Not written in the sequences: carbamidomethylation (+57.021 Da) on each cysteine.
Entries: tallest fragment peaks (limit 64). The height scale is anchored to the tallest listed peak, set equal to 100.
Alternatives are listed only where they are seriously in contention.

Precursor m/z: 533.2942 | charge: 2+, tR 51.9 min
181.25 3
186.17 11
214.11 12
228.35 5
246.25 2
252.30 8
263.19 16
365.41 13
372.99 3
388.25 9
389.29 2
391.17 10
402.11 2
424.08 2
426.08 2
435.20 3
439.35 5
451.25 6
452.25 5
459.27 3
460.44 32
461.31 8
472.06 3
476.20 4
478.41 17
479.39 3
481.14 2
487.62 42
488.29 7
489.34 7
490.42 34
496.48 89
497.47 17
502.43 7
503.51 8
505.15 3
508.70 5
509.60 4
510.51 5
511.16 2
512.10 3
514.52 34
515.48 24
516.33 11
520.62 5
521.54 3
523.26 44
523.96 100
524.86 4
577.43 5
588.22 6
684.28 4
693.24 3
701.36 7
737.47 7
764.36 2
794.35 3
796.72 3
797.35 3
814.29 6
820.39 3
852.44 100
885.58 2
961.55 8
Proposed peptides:
  NVDCVLLAR[Label:13C(6)] [99%]
PTMs: a heavy SILAC label on R9
Monoisotopic mass: 1064.5744 Da
Precursor error: -0.5 ppm
Share of listed intensity explained: 37%
Backbone bonds with an ion: 7 of 8
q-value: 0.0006
Species: Mus musculus
Fragment annotation:
- parent-H2O^2, 523.96
- y7, 852.44
- y4, 478.41
- y3, 365.41
- b2, 214.11
- a2, 186.17
- y2, 252.30
- y6, 737.47
- b6, 701.36
- b5, 588.22
- y5, 577.43
- b6-NH3, 684.28
- b7-NH3, 797.35
- y4 isotope, 479.39
- y1, 181.25
- b8, 885.58

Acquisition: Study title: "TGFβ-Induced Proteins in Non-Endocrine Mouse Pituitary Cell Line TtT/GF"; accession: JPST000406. The sample derives from Mus musculus. The sample: strain: TtT/GF; material: cultured cells; silac mix: vehicle (light) and SB431542 TGFβ receptor I inhibitor (heavy); fraction: fraction 7. Proteins were subjected to digestion with trypsin. Which instrument? LTQ Orbitrap. Low-resolution MS/MS; allow 0.5 m/z on fragment masses.